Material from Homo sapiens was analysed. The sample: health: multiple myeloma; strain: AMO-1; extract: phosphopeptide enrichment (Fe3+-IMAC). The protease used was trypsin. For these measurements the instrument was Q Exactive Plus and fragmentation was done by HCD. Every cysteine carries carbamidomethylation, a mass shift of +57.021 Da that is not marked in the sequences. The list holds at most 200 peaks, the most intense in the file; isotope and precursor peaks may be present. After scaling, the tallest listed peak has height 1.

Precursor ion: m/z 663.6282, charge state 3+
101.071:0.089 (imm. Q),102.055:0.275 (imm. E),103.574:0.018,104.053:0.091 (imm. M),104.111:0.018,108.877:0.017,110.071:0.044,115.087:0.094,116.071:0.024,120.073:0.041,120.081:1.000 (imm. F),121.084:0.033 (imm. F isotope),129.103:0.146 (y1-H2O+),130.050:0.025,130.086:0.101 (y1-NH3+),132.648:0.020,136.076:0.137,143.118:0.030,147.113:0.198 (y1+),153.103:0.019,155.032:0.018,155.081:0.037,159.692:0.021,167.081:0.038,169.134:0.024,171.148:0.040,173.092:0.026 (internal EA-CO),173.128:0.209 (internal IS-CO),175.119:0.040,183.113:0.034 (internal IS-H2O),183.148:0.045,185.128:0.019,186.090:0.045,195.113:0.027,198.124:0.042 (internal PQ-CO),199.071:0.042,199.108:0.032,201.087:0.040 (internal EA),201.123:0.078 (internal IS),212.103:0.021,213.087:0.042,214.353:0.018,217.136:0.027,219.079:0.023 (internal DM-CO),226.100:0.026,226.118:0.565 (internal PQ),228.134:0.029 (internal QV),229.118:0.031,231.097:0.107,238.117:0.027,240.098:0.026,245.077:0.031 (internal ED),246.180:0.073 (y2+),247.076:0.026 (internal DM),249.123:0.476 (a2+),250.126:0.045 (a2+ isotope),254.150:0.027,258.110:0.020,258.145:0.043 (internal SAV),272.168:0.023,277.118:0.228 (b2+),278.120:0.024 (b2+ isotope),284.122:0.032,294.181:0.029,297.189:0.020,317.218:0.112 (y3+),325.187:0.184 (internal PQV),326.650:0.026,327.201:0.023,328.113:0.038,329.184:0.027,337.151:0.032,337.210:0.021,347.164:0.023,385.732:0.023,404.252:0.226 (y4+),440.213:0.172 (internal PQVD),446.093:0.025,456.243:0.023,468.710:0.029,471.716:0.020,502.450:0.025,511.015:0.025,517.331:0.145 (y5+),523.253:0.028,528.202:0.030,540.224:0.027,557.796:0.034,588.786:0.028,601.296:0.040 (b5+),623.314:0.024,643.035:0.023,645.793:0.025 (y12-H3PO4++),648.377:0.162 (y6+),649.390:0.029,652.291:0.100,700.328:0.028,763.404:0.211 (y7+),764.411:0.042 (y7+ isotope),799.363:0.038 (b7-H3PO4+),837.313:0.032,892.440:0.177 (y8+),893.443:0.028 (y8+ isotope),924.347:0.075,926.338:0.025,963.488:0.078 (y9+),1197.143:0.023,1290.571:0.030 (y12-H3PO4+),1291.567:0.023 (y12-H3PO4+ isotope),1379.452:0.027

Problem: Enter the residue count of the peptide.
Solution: Residues: 17.

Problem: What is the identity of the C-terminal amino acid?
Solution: K (lysine).

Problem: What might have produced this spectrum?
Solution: FEPQVDT[Phospho]EAEDMISAVK - probable, 90%